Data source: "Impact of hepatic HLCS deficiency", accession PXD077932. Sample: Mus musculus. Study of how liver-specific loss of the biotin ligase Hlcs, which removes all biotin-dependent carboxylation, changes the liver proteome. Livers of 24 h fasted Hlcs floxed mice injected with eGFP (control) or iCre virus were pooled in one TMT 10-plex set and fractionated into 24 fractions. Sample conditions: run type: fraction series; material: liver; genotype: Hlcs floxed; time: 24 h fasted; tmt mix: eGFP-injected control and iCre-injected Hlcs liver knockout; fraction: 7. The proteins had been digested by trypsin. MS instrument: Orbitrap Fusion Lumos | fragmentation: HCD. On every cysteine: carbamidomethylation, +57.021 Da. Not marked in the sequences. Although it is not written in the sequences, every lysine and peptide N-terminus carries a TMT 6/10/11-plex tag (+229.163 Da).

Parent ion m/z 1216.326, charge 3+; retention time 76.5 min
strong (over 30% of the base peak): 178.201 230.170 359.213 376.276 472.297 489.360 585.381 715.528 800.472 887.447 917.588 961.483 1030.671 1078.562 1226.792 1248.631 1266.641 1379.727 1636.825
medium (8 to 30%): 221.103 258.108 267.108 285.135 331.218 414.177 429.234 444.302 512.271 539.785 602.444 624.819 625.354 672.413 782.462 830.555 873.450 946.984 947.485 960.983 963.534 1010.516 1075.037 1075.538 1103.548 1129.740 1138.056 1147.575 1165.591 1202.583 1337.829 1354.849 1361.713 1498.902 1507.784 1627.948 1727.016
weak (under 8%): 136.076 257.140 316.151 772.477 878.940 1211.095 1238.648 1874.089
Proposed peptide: EILSQYDSTIQEHFVEGSQPVLSDLLLK, 0.99
Elemental formula: C159[13C]8H266N36[15N]2O52 | Calculated monoisotopic mass: 3645.9547 Da | Explained intensity: 89% | Bonds covered: 27 of 27 | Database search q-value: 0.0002 | Neutral mass: 3645.956 Da
Fragment matches:
mz,ion
1226.792,y9
1078.562,b7
585.381,b3
376.276,y1
800.472,b5
715.528,y4
1266.641,b9
1636.825,b12
489.360,y2
359.213,b1
472.297,b2
230.170,whole tag
1248.631,b9-H2O
961.483,b14++ isotope
887.447,b13++
917.588,y6
1030.671,y7
1379.727,b10
602.444,y3
963.534,b6
1165.591,b8
1498.902,y12
672.413,b4
960.983,b14++
1010.516,b15++
830.555,y5
1507.784,b11
1627.948,y13
1361.713,b10-H2O
1075.538,b16++ isotope
782.462,b5-H2O
331.218,a1
1337.829,y10-NH3
1147.575,b8-H2O
1138.056,b18-H2O++
444.302,a2
1103.548,b17++
258.108,internal-QE
512.271,internal-PVLSD
414.177,internal-EHF
1075.037,b16++
285.135,internal-HF
1354.849,y10
1727.016,y14
625.354,internal-PVLSDL
267.108,internal-EH
1129.740,y8
1202.583,b19-NH3++
429.234,internal-LSDL
257.140,internal-HF-CO
136.076,Imm-Y
1211.095,b19++
1238.648,a9
316.151,internal-LSD
772.477,a5
1874.089,y15
878.940,b13-NH3++